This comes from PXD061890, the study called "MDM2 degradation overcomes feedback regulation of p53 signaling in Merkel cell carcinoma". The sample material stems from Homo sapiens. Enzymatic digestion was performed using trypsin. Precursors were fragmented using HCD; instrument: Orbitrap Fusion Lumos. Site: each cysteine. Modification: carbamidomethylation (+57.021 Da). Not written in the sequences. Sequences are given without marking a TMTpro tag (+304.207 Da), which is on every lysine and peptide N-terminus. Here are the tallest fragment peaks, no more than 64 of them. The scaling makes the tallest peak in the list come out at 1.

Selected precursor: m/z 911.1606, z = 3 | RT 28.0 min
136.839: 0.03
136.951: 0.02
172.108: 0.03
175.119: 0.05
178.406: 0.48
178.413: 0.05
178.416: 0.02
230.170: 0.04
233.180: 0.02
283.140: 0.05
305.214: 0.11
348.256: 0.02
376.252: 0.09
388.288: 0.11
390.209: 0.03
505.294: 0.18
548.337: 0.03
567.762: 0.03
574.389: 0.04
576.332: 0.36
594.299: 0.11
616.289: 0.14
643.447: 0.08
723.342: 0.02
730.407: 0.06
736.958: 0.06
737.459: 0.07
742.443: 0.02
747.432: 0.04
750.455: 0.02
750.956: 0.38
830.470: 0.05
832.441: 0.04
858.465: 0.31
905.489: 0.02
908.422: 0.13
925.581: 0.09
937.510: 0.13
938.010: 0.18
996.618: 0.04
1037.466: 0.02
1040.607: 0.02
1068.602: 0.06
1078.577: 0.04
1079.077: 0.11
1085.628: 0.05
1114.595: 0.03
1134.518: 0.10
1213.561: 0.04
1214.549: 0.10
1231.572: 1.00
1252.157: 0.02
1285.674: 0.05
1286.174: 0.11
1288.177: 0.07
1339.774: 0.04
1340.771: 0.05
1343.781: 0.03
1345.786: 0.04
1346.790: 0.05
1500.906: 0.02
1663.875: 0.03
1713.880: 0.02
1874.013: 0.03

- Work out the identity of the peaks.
  175.119 is y1 +R | 390.209 is y3 +SQ | 594.299 is y5 +GF | 723.342 is y6 +E | 908.422 is y8 +GQ | 1037.466 is y9 +E | 1134.518 is y10 +P | 567.762 is y10^2 | 1231.572 is y11 +P | 616.289 is y11^2 | 1663.875 is y12 +K | 832.441 is y12^2 | 1874.013 is y14 +PL | 937.510 is y14^2 | 1078.577 is y17^2 +PGQ | 376.252 is b1 +A | 505.294 is b2 +E | 576.332 is b3 +A | 730.407 is b5 +PG | 858.465 is b6 +Q | 1068.602 is b8 +PL | 1500.906 is b9 +K | 750.956 is b9^2 | 1213.561 is y11-H2O | 1214.549 is y11-NH3 | 742.443 is b9-NH3^2 | 348.256 is a1 | 548.337 is a3 | 830.470 is a6 | 1040.607 is a8 | 905.489 is p-NH3^3 | 283.140 is internal PGQ | 643.447 is internal PLK | 925.581 is internal PGQPLK | 305.214 is intact tag | 938.010 is y14^2 M+1

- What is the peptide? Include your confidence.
    AEAPGQPLKPPEGQEGFSQR (prob. 0.99)

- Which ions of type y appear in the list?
  y1, y3, y5, y6, y8, y9, y10, y11, y12, y14 and y17.

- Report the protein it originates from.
  Zinc finger protein 629 (ZNF629, Q9UEG4), residues 634 to 653.

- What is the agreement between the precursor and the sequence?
  The computed m/z is 911.1602; the error is therefore +0.5 ppm.

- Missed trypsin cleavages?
  None were missed.